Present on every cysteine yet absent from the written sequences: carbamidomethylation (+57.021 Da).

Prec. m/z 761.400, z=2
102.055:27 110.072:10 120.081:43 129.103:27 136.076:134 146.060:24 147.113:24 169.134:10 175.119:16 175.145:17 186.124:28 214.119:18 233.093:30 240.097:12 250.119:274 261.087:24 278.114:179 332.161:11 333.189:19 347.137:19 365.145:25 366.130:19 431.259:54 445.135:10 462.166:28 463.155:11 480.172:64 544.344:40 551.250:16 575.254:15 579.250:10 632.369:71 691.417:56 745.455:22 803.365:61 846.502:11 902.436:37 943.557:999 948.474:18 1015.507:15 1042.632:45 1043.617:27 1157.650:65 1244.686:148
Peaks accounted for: Y immonium (136.076) | y1 (175.119) | a2 (250.119) | b2-NH3 (261.087) | b2 (278.114) | y3 (333.189) | b3-H2O (347.137) | b3 (365.145) | int. YSN[+0.9840] (366.130) | b4-H2O (462.166) | b4 (480.172) | a5 (551.250) | b5 (579.250) | y6 (632.369) | y7 (745.455) | y8 (846.502) | y9 (943.557) | y10 (1042.632) | y11 (1157.650) | y12 (1244.686)
Matches:
* NYSN[+0.9840]VPTISIVTGR - high, 99%
Mods: deamidation on N4 | Molecular formula: C66H108N18O23 | Backbone bonds with an ion: 9 of 13 | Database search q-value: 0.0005 | Protein: Acetyl-CoA carboxylase, putative (Tb08.10K10.720, Q57YR7) | Residues: 1663-1676 | Taxon: Trypanosoma brucei | Measured neutral mass: 1520.785 Da | Residues the ladder does not order: N1-Y2, S9-V11, T12-G13

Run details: Derived from Trypanosoma brucei. Conditions of this sample: material: cells; time: bloodstream form. Protease used: trypsin. The mass spectrometer used for acquisition was Q Exactive. Peaks come from MaxQuant's processed lists, in which most multiply charged fragments are given as 1+.